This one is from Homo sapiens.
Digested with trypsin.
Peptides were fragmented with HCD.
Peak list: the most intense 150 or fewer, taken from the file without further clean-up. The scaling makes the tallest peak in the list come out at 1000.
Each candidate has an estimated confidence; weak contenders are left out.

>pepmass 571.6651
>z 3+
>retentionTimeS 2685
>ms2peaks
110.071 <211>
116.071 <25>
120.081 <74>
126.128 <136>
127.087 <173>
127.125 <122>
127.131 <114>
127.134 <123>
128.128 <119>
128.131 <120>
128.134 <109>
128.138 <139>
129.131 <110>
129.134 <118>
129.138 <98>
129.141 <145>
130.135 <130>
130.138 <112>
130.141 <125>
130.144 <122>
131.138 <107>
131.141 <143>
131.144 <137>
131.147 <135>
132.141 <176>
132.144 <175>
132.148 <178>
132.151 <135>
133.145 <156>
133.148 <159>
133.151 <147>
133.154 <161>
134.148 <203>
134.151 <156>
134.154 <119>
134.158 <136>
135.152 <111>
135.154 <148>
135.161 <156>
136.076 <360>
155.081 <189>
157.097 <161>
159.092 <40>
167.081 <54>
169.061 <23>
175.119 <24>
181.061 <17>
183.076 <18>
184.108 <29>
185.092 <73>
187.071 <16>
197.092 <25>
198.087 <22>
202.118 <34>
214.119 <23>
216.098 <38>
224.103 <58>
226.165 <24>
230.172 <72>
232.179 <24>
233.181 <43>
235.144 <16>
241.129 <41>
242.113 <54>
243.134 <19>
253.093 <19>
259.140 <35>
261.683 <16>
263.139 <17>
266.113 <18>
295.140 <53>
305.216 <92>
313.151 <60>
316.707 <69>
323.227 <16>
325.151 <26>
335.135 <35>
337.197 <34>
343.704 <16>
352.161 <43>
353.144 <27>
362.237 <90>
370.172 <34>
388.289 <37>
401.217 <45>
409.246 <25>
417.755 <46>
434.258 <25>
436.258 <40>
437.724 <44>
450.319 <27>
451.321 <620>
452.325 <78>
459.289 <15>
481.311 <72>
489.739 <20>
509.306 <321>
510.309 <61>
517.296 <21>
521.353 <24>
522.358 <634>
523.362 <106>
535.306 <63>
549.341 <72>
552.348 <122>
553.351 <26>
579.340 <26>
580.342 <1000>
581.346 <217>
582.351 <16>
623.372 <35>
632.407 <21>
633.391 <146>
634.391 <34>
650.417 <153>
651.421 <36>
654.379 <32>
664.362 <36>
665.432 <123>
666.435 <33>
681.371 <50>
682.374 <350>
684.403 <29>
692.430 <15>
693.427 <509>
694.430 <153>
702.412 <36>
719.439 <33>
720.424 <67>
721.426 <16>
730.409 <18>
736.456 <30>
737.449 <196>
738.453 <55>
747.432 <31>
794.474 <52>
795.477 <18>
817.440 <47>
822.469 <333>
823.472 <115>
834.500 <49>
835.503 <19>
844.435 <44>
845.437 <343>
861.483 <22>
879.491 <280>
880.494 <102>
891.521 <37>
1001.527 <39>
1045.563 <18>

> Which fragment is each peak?
b3 (580.34), y2 (522.36), y1 (451.32), b4 (693.43), b5 (822.47), b2 (509.31), b6 (879.49), b3 isotope (581.35), reporter ion (134.15), y4 (737.45), GP internal (155.08), reporter ion (132.15), reporter ion (132.14), reporter ion (132.14), GP-CO internal (127.09), reporter ion (133.15), PS-CO internal (157.10), reporter ion (133.15), reporter ion (135.16), reporter ion (134.15), reporter ion (133.15), b4 isotope (694.43), y3 (650.42), reporter ion (135.15), reporter ion (133.15), y3-NH3 (633.39), reporter ion (129.14), reporter ion (131.14), reporter ion (128.14), reporter ion (131.14), reporter ion (134.16), reporter ion (126.13), reporter ion (131.15), reporter ion (132.15), reporter ion (130.14), reporter ion (130.14), reporter ion (127.13), a4 (665.43), a3 (552.35), reporter ion (130.14), reporter ion (127.13), reporter ion (128.13), reporter ion (128.13), reporter ion (134.15), reporter ion (129.13), b5 isotope (823.47), reporter ion (127.13), reporter ion (130.14), reporter ion (135.15), reporter ion (129.13), reporter ion (128.13), reporter ion (131.14), y2 isotope (523.36), b6 isotope (880.49), reporter ion (129.14), intact tag (305.22), b1 (362.24), y1 isotope (452.33), imm F (120.08), PS internal (185.09), a2 (481.31), y4-NH3 (720.42), b2 isotope (510.31), PSQ internal (313.15), GPS-H2O internal (224.10), y4 isotope (738.45), GPS internal (242.11), PS-H2O internal (167.08), PSQ-H2O internal (295.14), a5 (794.47), y5 (834.50), y5 2+ (417.76), SQ internal (216.10), y6 (891.52), y3 isotope (651.42), GPSQ internal (370.17), y3-NH3 isotope (634.39), y4-H2O (719.44), a4 isotope (666.44), a3 isotope (553.35), y5-NH3 2+ (409.25), y1 2+ (226.17), EG-H2O internal (169.06), b6-H2O (861.48), SQ-H2O internal (198.09), y3-H2O (632.41), IE internal (243.13), y5 isotope (835.50), b8-H2O (1045.56), a5 isotope (795.48), y2 2+ (261.68), EG internal (187.07), y4-NH3 isotope (721.43), b3 2nd isotope (582.35)

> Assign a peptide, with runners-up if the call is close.
(+304.21)-GFAIEGPSQAK(+304.21)
ID confidence: 0.99

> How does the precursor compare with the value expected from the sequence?
Theory gives m/z 571.6657; the error is then -1.1 ppm.

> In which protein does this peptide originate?
Filamin-B (FLNB, O75369), residues 583 to 593.